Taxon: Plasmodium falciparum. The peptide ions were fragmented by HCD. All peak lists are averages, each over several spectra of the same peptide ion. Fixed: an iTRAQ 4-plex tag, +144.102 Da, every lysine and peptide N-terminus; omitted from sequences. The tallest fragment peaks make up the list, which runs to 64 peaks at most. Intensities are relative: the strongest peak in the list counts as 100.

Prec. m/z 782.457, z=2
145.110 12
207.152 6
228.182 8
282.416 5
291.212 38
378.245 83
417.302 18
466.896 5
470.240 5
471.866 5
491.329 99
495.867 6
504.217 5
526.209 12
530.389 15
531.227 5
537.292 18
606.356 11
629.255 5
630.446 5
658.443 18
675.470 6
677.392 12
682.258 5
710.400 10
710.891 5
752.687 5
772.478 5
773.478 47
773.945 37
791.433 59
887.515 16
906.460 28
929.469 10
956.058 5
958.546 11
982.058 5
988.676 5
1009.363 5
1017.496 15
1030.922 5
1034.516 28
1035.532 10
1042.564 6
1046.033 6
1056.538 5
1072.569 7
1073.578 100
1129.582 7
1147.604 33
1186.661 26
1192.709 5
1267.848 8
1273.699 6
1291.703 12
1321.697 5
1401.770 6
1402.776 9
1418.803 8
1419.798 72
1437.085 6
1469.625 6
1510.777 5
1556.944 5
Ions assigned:
291.212: y1 +K
378.245: y2 +S
491.329: y3 +I
606.356: y4 +D
677.392: y5 +A
791.433: y6 +N
906.460: y7 +D
1034.516: y8 +Q
1147.604: y9 +I
417.302: b1 +K
530.389: b2 +I
658.443: b3 +Q
773.478: b4 +D
887.515: b5 +N
958.546: b6 +A
1073.578: b7 +D
537.292: b7^2+
1186.661: b8 +I
1273.699: b9 +S
1017.496: y8-NH3
1129.582: y9-H2O
1056.538: b7-NH3
630.446: a3
773.945: precursor-NH3^2+
145.110: intact tag
1035.532: y8 iso1
Top candidate: KIQDNADISK
Confidence in the match: firm
Elemental formula: C59[13C]9H118N17[15N]3O21 | Explained intensity: 71% | Order not fixed by the main ion series: none